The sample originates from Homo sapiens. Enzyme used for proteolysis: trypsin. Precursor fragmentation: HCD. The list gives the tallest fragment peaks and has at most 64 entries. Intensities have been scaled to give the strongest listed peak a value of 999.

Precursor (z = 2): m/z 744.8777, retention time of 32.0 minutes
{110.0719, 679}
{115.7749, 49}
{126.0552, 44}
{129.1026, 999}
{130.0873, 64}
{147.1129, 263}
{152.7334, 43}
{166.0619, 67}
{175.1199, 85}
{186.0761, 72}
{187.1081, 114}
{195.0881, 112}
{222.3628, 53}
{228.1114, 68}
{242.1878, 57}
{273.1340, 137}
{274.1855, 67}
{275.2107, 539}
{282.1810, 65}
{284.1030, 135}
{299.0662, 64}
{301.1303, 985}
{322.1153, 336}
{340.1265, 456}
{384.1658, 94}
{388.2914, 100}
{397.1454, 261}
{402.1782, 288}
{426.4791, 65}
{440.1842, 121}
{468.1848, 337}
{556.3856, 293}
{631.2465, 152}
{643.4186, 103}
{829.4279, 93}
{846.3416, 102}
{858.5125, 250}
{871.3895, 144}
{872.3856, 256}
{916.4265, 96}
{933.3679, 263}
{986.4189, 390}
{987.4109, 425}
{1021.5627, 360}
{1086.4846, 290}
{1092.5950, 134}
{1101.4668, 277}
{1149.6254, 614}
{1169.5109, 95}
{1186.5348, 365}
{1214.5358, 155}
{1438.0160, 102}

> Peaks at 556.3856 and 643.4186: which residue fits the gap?
The match is serine (S): gap 87.0330, residue mass 87.0320.

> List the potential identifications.
SDHGAYSQSPAIKK, probability 99%

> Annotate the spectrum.
147.1129 is y1 | 275.2107 is y2 | 388.2914 is y3 | 556.3856 is y5 | 643.4186 is y6 | 858.5125 is y8 | 1021.5627 is y9 | 1092.5950 is y10 | 1149.6254 is y11 | 340.1265 is b3 | 397.1454 is b4 | 468.1848 is b5 | 631.2465 is b6 | 846.3416 is b8 | 933.3679 is b9 | 1101.4668 is b11 | 1214.5358 is b12 | 129.1026 is y1-H2O | 130.0873 is y1-NH3 | 322.1153 is b3-H2O | 195.0881 is HG internal | 242.1878 is IK internal | 282.1810 is PAI internal | 110.0719 is immonium H

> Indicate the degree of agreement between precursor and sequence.
Error in ppm: +2.7 (calculated m/z 744.8757).

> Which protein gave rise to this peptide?
DDB1- and CUL4-associated factor 1 (DCAF1, Q9Y4B6), residues 979 to 992.